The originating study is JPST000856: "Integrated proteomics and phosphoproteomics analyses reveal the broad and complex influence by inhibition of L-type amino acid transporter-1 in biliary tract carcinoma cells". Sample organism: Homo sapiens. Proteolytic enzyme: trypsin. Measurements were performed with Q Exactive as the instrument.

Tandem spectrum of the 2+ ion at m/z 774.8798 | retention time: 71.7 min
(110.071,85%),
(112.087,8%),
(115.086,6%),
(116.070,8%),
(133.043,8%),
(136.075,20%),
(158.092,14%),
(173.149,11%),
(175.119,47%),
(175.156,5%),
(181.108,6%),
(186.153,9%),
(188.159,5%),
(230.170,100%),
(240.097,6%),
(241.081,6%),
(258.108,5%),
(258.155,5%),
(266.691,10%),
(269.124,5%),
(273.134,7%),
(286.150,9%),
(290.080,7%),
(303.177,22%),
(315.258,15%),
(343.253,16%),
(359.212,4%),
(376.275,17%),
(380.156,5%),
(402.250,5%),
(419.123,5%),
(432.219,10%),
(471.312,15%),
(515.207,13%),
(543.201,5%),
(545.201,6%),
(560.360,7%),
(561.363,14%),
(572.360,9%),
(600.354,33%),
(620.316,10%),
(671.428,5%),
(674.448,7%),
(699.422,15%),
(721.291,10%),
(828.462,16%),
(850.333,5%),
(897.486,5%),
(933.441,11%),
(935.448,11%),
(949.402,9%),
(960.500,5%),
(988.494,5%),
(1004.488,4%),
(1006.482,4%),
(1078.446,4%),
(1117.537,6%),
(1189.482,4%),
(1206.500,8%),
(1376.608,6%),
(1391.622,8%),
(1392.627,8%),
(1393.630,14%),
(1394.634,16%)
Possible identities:
1. [+229.1629]-LQEVEC[+57.0215]EEQR 0.99
Modified residues: a TMT 6/10/11-plex tag on the N-terminus and carbamidomethylation on C6 | Precursor mass error: -0.1 ppm | Bond coverage: 9 of 9 | Protein's organism: Homo sapiens | Measured neutral mass: 1547.745 Da | Residues whose order the peaks leave open: none
Peaks accounted for: 112.087 (immonium R-NH3) | 133.043 (immonium C(cam)) | 158.092 (y1-NH3) | 175.119 (y1) | 230.170 (cleaved tag) | 286.150 (y2-NH3) | 303.177 (y2) | 315.258 (a1) | 343.253 (b1) | 419.123 (internal-EC[+57.0215]E) | 432.219 (y3) | 471.312 (b2) | 572.360 (a3) | 600.354 (b3) | 671.428 (a4) | 699.422 (b4) | 721.291 (y5) | 828.462 (b5) | 850.333 (y6) | 949.402 (y7) | 960.500 (a6) | 988.494 (b6) | 1078.446 (y8) | 1117.537 (b7) | 1189.482 (y9-NH3) | 1206.500 (y9)